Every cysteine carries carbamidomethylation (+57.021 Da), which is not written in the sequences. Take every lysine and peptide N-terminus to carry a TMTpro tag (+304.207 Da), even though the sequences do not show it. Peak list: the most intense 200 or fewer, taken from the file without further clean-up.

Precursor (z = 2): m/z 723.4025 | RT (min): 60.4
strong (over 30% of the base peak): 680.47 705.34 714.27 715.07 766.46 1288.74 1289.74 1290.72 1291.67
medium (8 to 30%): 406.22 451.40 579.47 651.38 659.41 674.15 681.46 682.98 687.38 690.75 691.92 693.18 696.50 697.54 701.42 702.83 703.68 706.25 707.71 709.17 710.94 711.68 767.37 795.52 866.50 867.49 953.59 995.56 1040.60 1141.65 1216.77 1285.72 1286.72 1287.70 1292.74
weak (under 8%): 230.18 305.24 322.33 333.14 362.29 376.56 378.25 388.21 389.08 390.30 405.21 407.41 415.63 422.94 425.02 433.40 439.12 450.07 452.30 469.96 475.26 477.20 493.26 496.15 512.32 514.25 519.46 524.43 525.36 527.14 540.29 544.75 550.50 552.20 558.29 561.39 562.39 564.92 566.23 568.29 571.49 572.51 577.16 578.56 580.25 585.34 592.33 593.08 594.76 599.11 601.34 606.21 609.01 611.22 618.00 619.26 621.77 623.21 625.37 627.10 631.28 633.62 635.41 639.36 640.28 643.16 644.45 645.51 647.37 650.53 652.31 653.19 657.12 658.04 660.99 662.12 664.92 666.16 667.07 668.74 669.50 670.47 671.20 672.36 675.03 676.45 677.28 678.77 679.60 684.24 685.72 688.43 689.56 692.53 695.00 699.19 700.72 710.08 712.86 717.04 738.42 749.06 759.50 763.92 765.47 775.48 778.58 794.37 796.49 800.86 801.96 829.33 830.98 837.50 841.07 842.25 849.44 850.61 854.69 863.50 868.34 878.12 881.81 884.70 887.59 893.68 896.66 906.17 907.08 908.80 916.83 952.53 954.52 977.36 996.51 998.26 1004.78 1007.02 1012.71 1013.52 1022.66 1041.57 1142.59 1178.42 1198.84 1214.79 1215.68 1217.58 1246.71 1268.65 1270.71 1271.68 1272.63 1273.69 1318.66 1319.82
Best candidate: TSSADTQK - 0.99
PTMs: only the fixed ones | Formula: C48[13C]14H106N12[15N]4O22 | Monoisotopic mass: 1444.8019 Da | Share of listed intensity explained: 28% | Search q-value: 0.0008 | Protein: Breast cancer type 2 susceptibility protein (BRCA2, P51587) | Position in protein: 2708-2715 | Order not shown by the fragments: none
Fragment assignments:
406.22,b1
407.41,b1 iso1
451.40,y1
452.30,y1 iso1
493.26,b2
579.47,y2
651.38,b4
652.31,b4 iso1
680.47,y3
681.46,y3 iso1
714.27,prec-H2O^2
766.46,b5
767.37,b5 iso1
795.52,y4
796.49,y4 iso1
866.50,y5
867.49,b6
868.34,b6 iso1
953.59,y6
954.52,y6 iso1
995.56,b7
996.51,b7 iso1
1040.60,y7
1041.57,y7 iso1

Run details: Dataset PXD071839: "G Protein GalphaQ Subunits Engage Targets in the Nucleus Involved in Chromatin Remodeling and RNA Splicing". The specimen is from Homo sapiens. The sample: strain: HEK293A; material: cells; extract: streptavidin pulldown of biotinylated proteins; multiplexed conditions: Galphaq(Q209L)-TurboID, Galphaq(wild type)-TurboID, TurboID-CaaX control. The digesting enzyme was trypsin. The instrument was Orbitrap Fusion, and the fragmentation method was CID. Fragments were measured at unit resolution, so match them within 0.5 m/z.